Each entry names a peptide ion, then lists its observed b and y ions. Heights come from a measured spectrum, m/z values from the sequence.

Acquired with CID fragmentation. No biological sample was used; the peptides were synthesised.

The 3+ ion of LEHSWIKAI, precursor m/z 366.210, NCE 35
132.102 = 87 y1
166.121 = 29 y3^2+
190.600 = 12 b3^2+
203.139 = 71 y2
222.663 = 21 y4^2+
234.116 = 38 b4^2+
243.134 = 43 b2
327.156 = 285 b5^2+
331.234 = 175 y3
359.218 = 143 y6^2+
380.193 = 109 b3
383.698 = 10 b6^2+
427.748 = 169 y7^2+
444.318 = 390 y4
447.745 = 16 b7^2+
467.225 = 20 b4
483.264 = 703 b8^2+
492.269 = 999 y8^2+
630.397 = 28 y5
653.304 = 42 b5
717.429 = 40 y6
766.388 = 15 b6

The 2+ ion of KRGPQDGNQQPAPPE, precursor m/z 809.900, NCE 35
245.113 = 106 y2
285.203 = 21 b2
342.166 = 803 y3
342.225 = 803 b3
370.196 = 2 b7^2+
413.203 = 11 y4
427.217 = 1 b8^2+
439.278 = 3 b4
491.247 = 7 b9^2+
510.256 = 114 y5
555.276 = 19 b10^2+
567.336 = 40 b5
603.802 = 57 b11^2+
638.314 = 20 y6
639.321 = 190 b12^2+
682.363 = 541 b6
687.847 = 217 b13^2+
736.374 = 88 b14^2+
739.385 = 17 b7
745.853 = 57 y14^2+
766.373 = 13 y7
853.427 = 29 b8
880.416 = 4 y8
937.437 = 229 y9
981.486 = 90 b9
1052.464 = 9 y10
1109.545 = 366 b10
1180.523 = 1 y11
1206.597 = 17 b11
1277.576 = 999 y12
1277.635 = 999 b12
1334.597 = 42 y13
1374.687 = 3 b13
1490.698 = 6 y14

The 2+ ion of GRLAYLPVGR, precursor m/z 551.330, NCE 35
175.119 = 182 y1
214.130 = 260 b2
232.140 = 55 y2
271.176 = 51 y5^2+
281.161 = 27 b5^2+
327.214 = 64 b3
331.209 = 33 y3
337.703 = 39 b6^2+
352.708 = 2 y6^2+
386.229 = 138 b7^2+
388.227 = 9 y7^2+
398.251 = 65 b4
428.262 = 999 y4
435.763 = 39 b8^2+
444.769 = 29 y8^2+
464.274 = 11 b9^2+
522.819 = 148 y9^2+
541.346 = 559 y5
561.314 = 170 b5
674.398 = 973 b6
704.409 = 726 y6
771.451 = 31 b7
775.446 = 778 y7
870.520 = 368 b8
888.530 = 994 y8
927.541 = 383 b9

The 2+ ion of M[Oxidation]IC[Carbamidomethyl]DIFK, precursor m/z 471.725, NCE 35
147.113 = 51 y1
261.127 = 145 b2
261.650 = 145 y4^2+
294.181 = 163 y2
341.665 = 20 y5^2+
398.207 = 2 y6^2+
407.265 = 105 y3
421.157 = 65 b3
522.292 = 134 y4
536.184 = 92 b4
649.268 = 73 b5
682.323 = 999 y5
795.407 = 81 y6
796.337 = 111 b6

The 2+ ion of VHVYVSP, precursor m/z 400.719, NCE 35
116.071 = 114 y1
203.103 = 195 y2
237.135 = 8 b2
299.671 = 1 b5^2+
302.171 = 8 y3
336.203 = 16 b3
343.187 = 69 b6^2+
351.184 = 1 y6^2+
465.234 = 14 y4
499.266 = 9 b4
564.303 = 7 y5
598.335 = 300 b5
685.367 = 999 b6
701.362 = 1 y6

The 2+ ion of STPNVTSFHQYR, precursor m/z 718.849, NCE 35
286.140 = 4 b3
338.182 = 84 y2
400.183 = 46 b4
419.204 = 5 y6^2+
466.241 = 62 y3
486.233 = 209 b9^2+
499.251 = 55 b5
519.262 = 45 y8^2+
550.262 = 10 b10^2+
576.283 = 12 y9^2+
600.299 = 24 b6
603.300 = 190 y4
624.810 = 999 y10^2+
687.331 = 316 b7
750.368 = 102 y5
837.400 = 89 y6
938.448 = 240 y7
971.458 = 14 b9
1037.516 = 27 y8
1099.517 = 3 b10
1151.559 = 23 y9
1248.612 = 19 y10
1262.580 = 46 b11

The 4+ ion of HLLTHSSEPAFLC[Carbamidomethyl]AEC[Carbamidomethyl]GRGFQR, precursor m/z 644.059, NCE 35
233.145 = 11 b4^2+
240.802 = 2 y6^3+
251.150 = 68 b2
254.137 = 7 y4^2+
294.145 = 1 y7^3+
301.674 = 39 b5^2+
302.487 = 4 b8^3+
303.178 = 3 y2
332.188 = 6 y5^2+
337.159 = 6 y8^3+
345.190 = 86 b6^2+
358.517 = 10 b10^3+
364.234 = 9 b3
388.706 = 47 b7^2+
414.182 = 17 y10^3+
440.714 = 30 y7^2+
450.246 = 3 y3
453.227 = 274 b8^2+
465.282 = 16 b4
498.578 = 37 b13^3+
500.899 = 12 y12^3+
501.754 = 41 b9^2+
505.235 = 16 y8^2+
507.267 = 25 y4
522.257 = 6 b14^3+
537.272 = 75 b10^2+
540.754 = 45 y9^2+
556.929 = 513 y14^3+
565.272 = 10 b15^3+
602.341 = 84 b5
610.807 = 48 b11^2+
620.769 = 194 y10^2+
628.954 = 45 y16^3+
637.622 = 46 b17^3+
667.349 = 22 b12^2+
677.311 = 98 y11^2+
689.373 = 23 b6
689.656 = 23 b18^3+
703.651 = 47 y18^3+
708.663 = 9 b19^3+
720.390 = 3 y6
737.334 = 42 y19^3+
750.845 = 147 y12^2+
757.686 = 23 b20^3+
775.028 = 197 y20^3+
776.405 = 16 b7
786.364 = 91 y13^2+
800.372 = 14 b21^3+
812.723 = 113 y21^3+
834.890 = 999 y14^2+
880.421 = 12 y7
899.412 = 127 y15^2+
905.448 = 110 b8
927.419 = 6 b16^2+
942.928 = 170 y16^2+
986.444 = 153 y17^2+
1009.463 = 3 y8
1062.491 = 2 b19^2+
1073.537 = 7 b10
1220.606 = 1 b11
1333.690 = 1 b12

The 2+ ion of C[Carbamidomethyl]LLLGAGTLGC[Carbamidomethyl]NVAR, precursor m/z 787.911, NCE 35
246.156 = 102 y2
274.122 = 118 b2
345.224 = 39 y3
387.206 = 504 b3
395.205 = 19 y7^2+
459.267 = 115 y4
474.240 = 25 y9^2+
500.290 = 203 b4
509.759 = 28 y10^2+
538.269 = 39 y11^2+
557.312 = 115 b5
594.811 = 60 y12^2+
619.298 = 230 y5
628.349 = 331 b6
651.353 = 194 y13^2+
676.320 = 917 y6
685.370 = 150 b7
789.404 = 7 y7
890.451 = 207 y8
899.502 = 241 b9
947.473 = 817 y9
956.523 = 109 b10
1018.510 = 248 y10
1075.531 = 999 y11
1116.554 = 63 b11
1188.615 = 314 y12
1230.597 = 39 b12
1301.699 = 97 y13
1329.665 = 93 b13
1400.703 = 123 b14

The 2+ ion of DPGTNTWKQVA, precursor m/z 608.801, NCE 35
189.123 = 13 y2
213.087 = 7 b2
270.108 = 7 b3
316.182 = 1 y5^2+
317.182 = 14 y3
366.706 = 1 y6^2+
371.156 = 33 b4
423.727 = 3 y7^2+
445.277 = 43 y4
450.714 = 9 b8^2+
474.251 = 2 y8^2+
485.199 = 35 b5
502.762 = 16 y9^2+
564.278 = 999 b10^2+
586.247 = 54 b6
631.356 = 31 y5
732.404 = 28 y6
772.326 = 101 b7
846.447 = 53 y7
900.421 = 118 b8
947.495 = 11 y8
1004.516 = 11 y9
1028.480 = 130 b9
1101.569 = 1 y10
1127.548 = 3 b10

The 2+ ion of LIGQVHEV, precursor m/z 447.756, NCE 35
227.175 = 269 b2
242.132 = 1 y4^2+
247.129 = 5 y2
284.197 = 14 b3
306.161 = 1 y5^2+
324.695 = 1 b6^2+
334.672 = 7 y6^2+
384.188 = 55 y3
389.216 = 32 b7^2+
391.214 = 27 y7^2+
412.255 = 30 b4
483.256 = 70 y4
511.324 = 17 b5
611.315 = 21 y5
648.383 = 16 b6
668.336 = 999 y6
777.425 = 9 b7
781.420 = 36 y7

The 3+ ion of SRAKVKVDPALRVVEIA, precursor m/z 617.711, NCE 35
203.139 = 8 y2
222.140 = 1 b4^2+
244.140 = 7 b2
271.674 = 2 b5^2+
315.178 = 6 b3
332.182 = 7 y3
335.722 = 62 b6^2+
385.256 = 54 b7^2+
400.255 = 2 y7^2+
431.250 = 3 y4
435.774 = 6 y8^2+
442.769 = 21 b8^2+
443.272 = 999 b4
491.296 = 13 b9^2+
526.814 = 17 b10^2+
530.318 = 11 y5
542.341 = 32 b5
583.356 = 38 b11^2+
591.348 = 14 y11^2+
655.396 = 7 y12^2+
661.407 = 15 b12^2+
670.436 = 36 b6
686.420 = 17 y6
710.941 = 27 b13^2+
760.475 = 78 b14^2+
769.504 = 23 b7
799.504 = 20 y7
804.496 = 17 y15^2+
824.996 = 424 b15^2+
870.541 = 11 y8
881.539 = 86 b16^2+
882.546 = 31 y16^2+
884.531 = 104 b8
967.594 = 468 y9
981.584 = 1 b9
1052.621 = 1 b10
1082.620 = 36 y10
1165.705 = 1 b11
1181.689 = 13 y11
1309.784 = 1 y12
1321.806 = 1 b12
1420.875 = 1 b13